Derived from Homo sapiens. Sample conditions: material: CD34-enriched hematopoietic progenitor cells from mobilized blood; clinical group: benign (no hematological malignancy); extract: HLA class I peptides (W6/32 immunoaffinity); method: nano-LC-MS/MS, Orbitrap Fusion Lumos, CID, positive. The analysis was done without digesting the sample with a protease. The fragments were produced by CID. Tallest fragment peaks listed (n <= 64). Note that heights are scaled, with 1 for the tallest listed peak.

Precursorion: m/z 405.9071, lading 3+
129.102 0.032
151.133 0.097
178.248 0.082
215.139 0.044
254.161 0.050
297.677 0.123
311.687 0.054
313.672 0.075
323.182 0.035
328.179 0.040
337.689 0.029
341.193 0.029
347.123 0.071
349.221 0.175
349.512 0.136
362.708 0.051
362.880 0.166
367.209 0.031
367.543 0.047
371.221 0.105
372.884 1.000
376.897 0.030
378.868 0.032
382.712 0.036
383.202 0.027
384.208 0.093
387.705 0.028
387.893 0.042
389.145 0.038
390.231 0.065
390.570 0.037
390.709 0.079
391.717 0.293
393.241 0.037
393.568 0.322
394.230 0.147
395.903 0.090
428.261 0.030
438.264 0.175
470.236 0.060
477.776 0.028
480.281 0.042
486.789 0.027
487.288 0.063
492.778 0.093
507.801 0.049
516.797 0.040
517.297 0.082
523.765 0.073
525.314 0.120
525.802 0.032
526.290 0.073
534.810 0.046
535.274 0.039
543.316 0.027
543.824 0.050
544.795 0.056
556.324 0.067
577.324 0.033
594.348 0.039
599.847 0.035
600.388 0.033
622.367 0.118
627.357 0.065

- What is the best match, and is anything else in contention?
  SPRPRPPGRPV
ID confidence: 0.99

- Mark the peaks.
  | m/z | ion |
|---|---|
| 438.264 | y8^2 |
| 297.677 | b5^2 |
| 525.314 | y5 |
| 622.367 | y6 |
| 492.778 | b9-NH3^2 |
| 556.324 | y10-NH3^2 |
| 311.687 | y6^2 |
| 507.801 | y9-NH3^2 |
| 215.139 | y2 |
| 594.348 | b5 |
| 323.182 | b3-H2O |
| 577.324 | b5-NH3 |
| 376.897 | y10^3 |
| 428.261 | y4 |
| 341.193 | b3 |
| 337.689 | b6-NH3^2 |